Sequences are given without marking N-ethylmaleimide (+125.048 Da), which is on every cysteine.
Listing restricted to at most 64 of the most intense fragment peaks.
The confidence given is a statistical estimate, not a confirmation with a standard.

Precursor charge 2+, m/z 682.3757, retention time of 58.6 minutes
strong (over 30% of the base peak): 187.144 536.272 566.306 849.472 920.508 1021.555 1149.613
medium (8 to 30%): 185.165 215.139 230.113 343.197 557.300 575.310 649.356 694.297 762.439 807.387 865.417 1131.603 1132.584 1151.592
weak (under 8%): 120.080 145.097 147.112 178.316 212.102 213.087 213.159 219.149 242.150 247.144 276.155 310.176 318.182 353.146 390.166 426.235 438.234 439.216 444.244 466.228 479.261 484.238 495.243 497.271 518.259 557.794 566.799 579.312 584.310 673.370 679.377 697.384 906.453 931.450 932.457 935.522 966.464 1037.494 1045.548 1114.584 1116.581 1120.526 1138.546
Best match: TIQTASLLPYEK [0.99]
Modified residues: none
Formula: C62H102N14O20
Precursor error: -1.9 ppm
Explained intensity: 75%
Cleavages seen: 10 of 11
Measured neutral mass: 1362.737 Da
Order not fixed by the main ion series: T1-I2
Matched peaks: 147.112 y_1, 187.144 a_2, 212.102 internal QT-18, 215.139 b_2, 230.113 internal QT, 242.150 internal IQ, 276.155 y_2, 343.197 b_3, 390.166 internal PYE, 426.235 b_4-18, 439.216 y_3, 444.244 b_4, 497.271 b_5-18, 518.259 y_4-18, 536.272 y_4, 566.306 y_10-18^2+, 566.799 y_10-17^2+, 575.310 y_10^2+, 649.356 y_5, 673.370 precursor-18^2+, 697.384 b_7-18, 762.439 y_6, 849.472 y_7, 920.508 y_8, 1021.555 y_9, 1131.603 y_10-18, 1132.584 y_10-17, 1149.613 y_10

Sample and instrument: Organisms in this study: Yarrowia lipolytica and Rhodotorula toruloides. Protein cleavage by trypsin. MS2 fragmentation method: HCD.